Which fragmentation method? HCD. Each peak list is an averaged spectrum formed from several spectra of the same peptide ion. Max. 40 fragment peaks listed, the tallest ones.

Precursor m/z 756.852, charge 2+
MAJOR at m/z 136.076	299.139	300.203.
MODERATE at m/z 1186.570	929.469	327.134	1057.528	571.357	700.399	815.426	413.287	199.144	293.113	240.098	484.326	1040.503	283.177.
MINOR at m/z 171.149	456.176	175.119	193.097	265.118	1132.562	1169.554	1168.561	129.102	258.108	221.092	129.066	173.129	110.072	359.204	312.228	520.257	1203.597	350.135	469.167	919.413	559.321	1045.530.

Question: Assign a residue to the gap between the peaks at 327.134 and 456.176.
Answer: The observed gap, 129.042, agrees with the residue mass of glutamate (E), 129.043.

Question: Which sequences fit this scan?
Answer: YYEQNDESALP[Dimethyl]R [near certain]

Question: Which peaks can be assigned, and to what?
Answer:
136.076  imm Y
299.139  a2
300.203  y2
1186.570  y10
929.469  y8
327.134  b2
1057.528  y9
571.357  y5
700.399  y6
815.426  y7
413.287  y3
293.113  internal-YE
240.098  internal-EQ-H2O
484.326  y4
1040.503  y9-NH3
283.177  y2-NH3
456.176  b3
175.119  y1
265.118  internal-YE-CO
1169.554  y10-NH3
1168.561  y10-H2O
258.108  internal-EQ
520.257  y9-H2O^2

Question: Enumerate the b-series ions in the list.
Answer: b2 and b3.